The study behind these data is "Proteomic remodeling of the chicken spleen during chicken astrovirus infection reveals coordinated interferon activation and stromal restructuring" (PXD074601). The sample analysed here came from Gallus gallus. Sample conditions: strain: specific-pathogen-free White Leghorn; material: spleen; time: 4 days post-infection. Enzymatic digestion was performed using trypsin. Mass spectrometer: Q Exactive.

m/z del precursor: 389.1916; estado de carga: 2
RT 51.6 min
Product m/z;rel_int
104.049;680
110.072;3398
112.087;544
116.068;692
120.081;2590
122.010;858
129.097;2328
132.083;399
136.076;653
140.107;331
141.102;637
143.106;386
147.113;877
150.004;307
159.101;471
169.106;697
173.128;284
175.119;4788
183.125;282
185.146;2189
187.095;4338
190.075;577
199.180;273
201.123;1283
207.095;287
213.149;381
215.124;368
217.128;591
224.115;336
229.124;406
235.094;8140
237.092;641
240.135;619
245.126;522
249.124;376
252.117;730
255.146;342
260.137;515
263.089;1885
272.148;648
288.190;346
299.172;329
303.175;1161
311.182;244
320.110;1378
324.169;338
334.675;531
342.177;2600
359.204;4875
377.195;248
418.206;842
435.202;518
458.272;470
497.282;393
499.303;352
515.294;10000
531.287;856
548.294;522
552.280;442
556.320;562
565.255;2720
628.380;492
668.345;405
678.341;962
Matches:
#1 C(+45.99)LGVPSR - secure
PTMs: methylthio (MMTS) blocking on C1
Mass error: +1.7 ppm
Cleavages seen: 5 of 6
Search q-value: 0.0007
Order taken from the database: P5-S6
Identified fragments: 112.087 [imm(R-NH3)], 122.010 [a1], 175.119 [y1], 235.094 [a2], 245.126 [y2-NH3], 263.089 [b2], 320.110 [b3], 342.177 [y3-NH3], 359.204 [y3], 458.272 [y4], 497.282 [y5-H2O], 515.294 [y5], 628.380 [y6]